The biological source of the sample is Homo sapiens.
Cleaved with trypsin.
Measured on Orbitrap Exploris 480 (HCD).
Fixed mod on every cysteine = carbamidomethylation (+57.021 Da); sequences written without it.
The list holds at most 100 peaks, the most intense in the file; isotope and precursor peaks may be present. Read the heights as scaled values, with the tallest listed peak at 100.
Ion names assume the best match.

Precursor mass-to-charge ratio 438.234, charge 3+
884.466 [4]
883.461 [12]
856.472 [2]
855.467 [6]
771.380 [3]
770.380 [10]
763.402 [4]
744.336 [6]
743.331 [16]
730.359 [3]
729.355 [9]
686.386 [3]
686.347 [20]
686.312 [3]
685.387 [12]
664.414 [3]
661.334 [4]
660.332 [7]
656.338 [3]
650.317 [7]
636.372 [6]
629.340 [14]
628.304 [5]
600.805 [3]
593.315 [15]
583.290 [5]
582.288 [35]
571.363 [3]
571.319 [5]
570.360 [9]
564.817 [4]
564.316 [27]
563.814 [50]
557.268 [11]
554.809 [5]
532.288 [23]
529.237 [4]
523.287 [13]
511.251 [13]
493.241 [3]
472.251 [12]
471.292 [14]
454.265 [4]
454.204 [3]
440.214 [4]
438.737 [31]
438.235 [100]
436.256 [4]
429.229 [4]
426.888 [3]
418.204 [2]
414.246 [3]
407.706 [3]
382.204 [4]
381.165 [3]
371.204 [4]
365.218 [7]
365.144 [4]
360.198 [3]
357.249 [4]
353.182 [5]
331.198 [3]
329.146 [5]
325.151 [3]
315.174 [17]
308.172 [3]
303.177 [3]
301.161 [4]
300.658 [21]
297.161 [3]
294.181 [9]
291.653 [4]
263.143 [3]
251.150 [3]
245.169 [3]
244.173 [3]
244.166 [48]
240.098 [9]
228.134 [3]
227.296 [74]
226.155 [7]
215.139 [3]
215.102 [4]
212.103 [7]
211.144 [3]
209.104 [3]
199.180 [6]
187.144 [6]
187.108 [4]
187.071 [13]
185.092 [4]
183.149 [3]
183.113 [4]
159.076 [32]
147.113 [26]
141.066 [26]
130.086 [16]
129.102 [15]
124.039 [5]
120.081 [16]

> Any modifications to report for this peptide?
The answer is no.

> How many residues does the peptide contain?
It has 12 residues.

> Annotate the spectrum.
[(147.113, "y1"), (244.166, "y2"), (357.249, "y3"), (471.292, "y4"), (570.360, "y5"), (685.387, "y6"), (563.814, "y10 2+"), (187.071, "b2"), (529.237, "b5"), (628.304, "b6"), (743.331, "b7"), (129.102, "y1-H2O"), (130.086, "y1-NH3"), (226.155, "y2-H2O"), (454.265, "y4-NH3"), (554.809, "y10-H2O 2+"), (159.076, "a2"), (438.235, "precursor 3+"), (329.146, "internal-DVN"), (245.169, "y2 13C"), (564.316, "y10 2+ 13C"), (564.817, "y10 2+ 13C2"), (571.363, "y5 13C"), (686.386, "y6 13C"), (744.336, "b7 13C")]

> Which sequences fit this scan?
GEGREVDVNLPK
Confidence: confident, 99%

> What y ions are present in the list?
y1, y2, y3, y4, y5, y6 and y10.

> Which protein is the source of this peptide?
Neuroblast differentiation-associated protein AHNAK (AHNAK, Q09666), residues 1269 to 1280.

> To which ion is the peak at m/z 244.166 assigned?
Ion y2 is the peak at m/z 244.166: the last 2 residues (PK), charge 1+.

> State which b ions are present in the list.
b2, b5, b6 and b7.